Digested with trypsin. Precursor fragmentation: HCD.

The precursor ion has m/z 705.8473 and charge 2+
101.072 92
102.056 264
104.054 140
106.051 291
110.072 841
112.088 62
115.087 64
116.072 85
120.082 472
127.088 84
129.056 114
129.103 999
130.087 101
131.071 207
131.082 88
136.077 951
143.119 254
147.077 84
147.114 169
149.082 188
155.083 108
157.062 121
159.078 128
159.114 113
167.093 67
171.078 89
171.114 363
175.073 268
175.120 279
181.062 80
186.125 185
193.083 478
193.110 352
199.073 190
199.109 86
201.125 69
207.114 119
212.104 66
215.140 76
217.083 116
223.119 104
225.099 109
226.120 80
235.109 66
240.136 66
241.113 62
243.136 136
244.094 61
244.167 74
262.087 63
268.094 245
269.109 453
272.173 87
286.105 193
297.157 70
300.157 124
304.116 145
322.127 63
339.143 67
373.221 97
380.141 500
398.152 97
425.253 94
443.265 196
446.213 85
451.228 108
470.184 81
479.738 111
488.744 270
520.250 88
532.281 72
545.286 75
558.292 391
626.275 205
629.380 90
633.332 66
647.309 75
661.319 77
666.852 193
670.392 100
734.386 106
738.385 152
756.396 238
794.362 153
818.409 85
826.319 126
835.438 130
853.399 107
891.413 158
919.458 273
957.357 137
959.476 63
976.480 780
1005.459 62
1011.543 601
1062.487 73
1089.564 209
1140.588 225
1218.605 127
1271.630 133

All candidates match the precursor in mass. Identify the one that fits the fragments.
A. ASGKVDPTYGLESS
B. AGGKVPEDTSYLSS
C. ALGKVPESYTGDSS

A = ASGKVDPTYGLESS. How many b and y ions match? 14 for A, 3 for B and 3 for C.

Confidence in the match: very strong, 99%
Annotated peaks: 102.06 = immonium E, 106.05 = y1, 131.08 = a2, 136.08 = immonium Y, 159.08 = b2, 175.07 = y2-H2O, 193.08 = y2, 300.16 = int(GLE), 304.12 = y3-H2O, 322.13 = y3, 425.25 = b5-H2O, 443.27 = b5, 451.23 = b9-H2O²⁺, 479.74 = b10-H2O²⁺, 488.74 = b10²⁺, 532.28 = int(PTYGL), 545.29 = b11²⁺, 558.29 = b6, 661.32 = y13-H2O²⁺, 738.39 = b8-H2O, 756.40 = b8, 853.40 = y8, 919.46 = b9, 976.48 = b10, 1089.56 = b11, 1218.61 = b12